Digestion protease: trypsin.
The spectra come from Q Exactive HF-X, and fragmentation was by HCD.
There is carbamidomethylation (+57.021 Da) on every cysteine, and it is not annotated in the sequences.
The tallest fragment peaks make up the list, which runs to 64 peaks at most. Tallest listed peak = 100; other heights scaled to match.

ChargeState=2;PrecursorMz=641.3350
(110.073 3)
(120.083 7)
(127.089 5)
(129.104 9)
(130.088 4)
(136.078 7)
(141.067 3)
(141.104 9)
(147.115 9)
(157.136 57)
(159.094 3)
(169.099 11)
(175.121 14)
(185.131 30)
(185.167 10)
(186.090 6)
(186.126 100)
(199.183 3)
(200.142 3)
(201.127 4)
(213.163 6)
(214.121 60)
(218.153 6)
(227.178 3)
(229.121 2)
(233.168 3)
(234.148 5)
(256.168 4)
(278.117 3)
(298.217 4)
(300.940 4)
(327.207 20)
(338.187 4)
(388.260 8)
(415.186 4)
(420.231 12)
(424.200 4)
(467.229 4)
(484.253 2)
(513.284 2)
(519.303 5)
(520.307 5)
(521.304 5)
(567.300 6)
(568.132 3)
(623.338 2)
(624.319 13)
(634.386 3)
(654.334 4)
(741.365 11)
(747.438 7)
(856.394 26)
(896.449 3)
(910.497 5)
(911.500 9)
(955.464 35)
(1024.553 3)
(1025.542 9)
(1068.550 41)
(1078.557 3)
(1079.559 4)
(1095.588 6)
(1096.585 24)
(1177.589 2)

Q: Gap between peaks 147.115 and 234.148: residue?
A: The residue matching the gap of 87.033 is serine (S), residue mass 87.032.

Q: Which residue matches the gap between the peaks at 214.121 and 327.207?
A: The gap is 113.086, which matches leucine or isoleucine (L/I), residue mass 113.084.

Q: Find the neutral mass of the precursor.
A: A neutral mass of 1280.655 Da follows from (m/z − 1.00728) × 2.

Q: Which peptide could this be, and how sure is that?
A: NVIVDSSFWSK
ID confidence: 0.99
Other possibilities: nothing close

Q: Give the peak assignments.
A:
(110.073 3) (?)
(120.083 7) (F immonium)
(127.089 5) (?)
(129.104 9) (y1-H2O)
(130.088 4) (y1-NH3)
(136.078 7) (?)
(141.067 3) (?)
(141.104 9) (?)
(147.115 9) (y1)
(157.136 57) (?)
(159.094 3) (W immonium)
(169.099 11) (?)
(175.121 14) (?)
(185.131 30) (?)
(185.167 10) (internal VI-CO)
(186.090 6) (?)
(186.126 100) (a2)
(199.183 3) (?)
(200.142 3) (?)
(201.127 4) (?)
(213.163 6) (internal VI)
(214.121 60) (b2)
(218.153 6) (?)
(227.178 3) (?)
(229.121 2) (?)
(233.168 3) (?)
(234.148 5) (y2)
(256.168 4) (?)
(278.117 3) (?)
(298.217 4) (?)
(300.940 4) (?)
(327.207 20) (b3)
(338.187 4) (?)
(388.260 8) (?)
(415.186 4) (?)
(420.231 12) (y3)
(424.200 4) (?)
(467.229 4) (?)
(484.253 2) (?)
(513.284 2) (?)
(519.303 5) (?)
(520.307 5) (?)
(521.304 5) (?)
(567.300 6) (y4)
(568.132 3) (?)
(623.338 2) (?)
(624.319 13) (?)
(634.386 3) (?)
(654.334 4) (y5)
(741.365 11) (y6)
(747.438 7) (?)
(856.394 26) (y7)
(896.449 3) (?)
(910.497 5) (?)
(911.500 9) (?)
(955.464 35) (y8)
(1024.553 3) (?)
(1025.542 9) (?)
(1068.550 41) (y9)
(1078.557 3) (?)
(1079.559 4) (?)
(1095.588 6) (?)
(1096.585 24) (?)
(1177.589 2) (?)